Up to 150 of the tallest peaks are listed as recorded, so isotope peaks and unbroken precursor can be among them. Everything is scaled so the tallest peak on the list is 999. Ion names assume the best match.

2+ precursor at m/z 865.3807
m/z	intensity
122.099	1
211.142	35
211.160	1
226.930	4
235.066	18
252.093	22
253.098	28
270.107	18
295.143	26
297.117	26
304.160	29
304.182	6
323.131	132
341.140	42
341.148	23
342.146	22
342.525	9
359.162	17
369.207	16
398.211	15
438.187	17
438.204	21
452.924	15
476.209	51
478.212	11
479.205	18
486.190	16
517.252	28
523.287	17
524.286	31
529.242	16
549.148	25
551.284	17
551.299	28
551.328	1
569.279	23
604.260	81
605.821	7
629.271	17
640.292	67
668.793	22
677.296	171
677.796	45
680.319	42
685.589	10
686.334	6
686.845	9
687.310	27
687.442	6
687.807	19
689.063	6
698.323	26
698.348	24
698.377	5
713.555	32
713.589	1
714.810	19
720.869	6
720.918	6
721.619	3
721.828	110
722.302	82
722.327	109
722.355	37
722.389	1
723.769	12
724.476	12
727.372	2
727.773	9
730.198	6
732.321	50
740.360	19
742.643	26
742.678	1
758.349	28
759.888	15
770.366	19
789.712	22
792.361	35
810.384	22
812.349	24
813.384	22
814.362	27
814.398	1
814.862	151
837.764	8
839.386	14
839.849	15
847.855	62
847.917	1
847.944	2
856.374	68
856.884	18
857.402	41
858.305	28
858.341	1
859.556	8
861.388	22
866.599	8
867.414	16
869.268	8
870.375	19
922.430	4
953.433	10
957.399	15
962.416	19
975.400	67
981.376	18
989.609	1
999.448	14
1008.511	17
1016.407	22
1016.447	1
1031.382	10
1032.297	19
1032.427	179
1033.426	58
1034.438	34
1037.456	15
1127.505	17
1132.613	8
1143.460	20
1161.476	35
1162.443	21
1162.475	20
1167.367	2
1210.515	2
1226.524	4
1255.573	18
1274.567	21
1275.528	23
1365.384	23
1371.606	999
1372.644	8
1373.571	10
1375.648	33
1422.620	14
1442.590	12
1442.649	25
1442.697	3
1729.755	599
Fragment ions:
* 211.142 = int PL
* 270.107 = b2-H2O
* 304.160 = y2
* 341.148 = b3-H2O
* 359.162 = b3
* 438.204 = b4-H2O
* 476.209 = y4
* 479.205 = y8-H2O++
* 551.284 = b5-H2O
* 569.279 = b5
* 604.260 = y5
* 629.271 = y11-NH3++
* 640.292 = int PLEGDQ
* 677.296 = y12-H2O++
* 677.796 = y12-H2O++ iso1
* 680.319 = b6-H2O
* 698.323 = b6
* 721.828 = y13++
* 722.327 = y13++ iso1
* 732.321 = y6
* 856.374 = prec-H2O++
* 870.375 = b8
* 957.399 = y8-H2O
* 975.400 = y8
* 1032.427 = y9
* 1033.426 = y9 iso1
* 1034.438 = y9 iso2
* 1143.460 = y10-H2O
* 1161.476 = y10
* 1162.475 = y10 iso1
* 1274.567 = y11
* 1371.606 = y12
* 1442.649 = y13
* 1729.755 = prec
Top hit: (cam)-ETAPLEGDQQQGDER - likely, 65% / E(cam)TAPLEGDQQQGDER - unlikely, 5%
The site of the modification is ambiguous.
Measured neutral mass: 1728.747 Da

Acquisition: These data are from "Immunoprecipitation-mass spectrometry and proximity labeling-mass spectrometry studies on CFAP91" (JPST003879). The sample is from Mus musculus. Conditions of this sample: method: nanoLC-MS/MS, timsTOF Pro. Enzymatic digestion was performed using trypsin.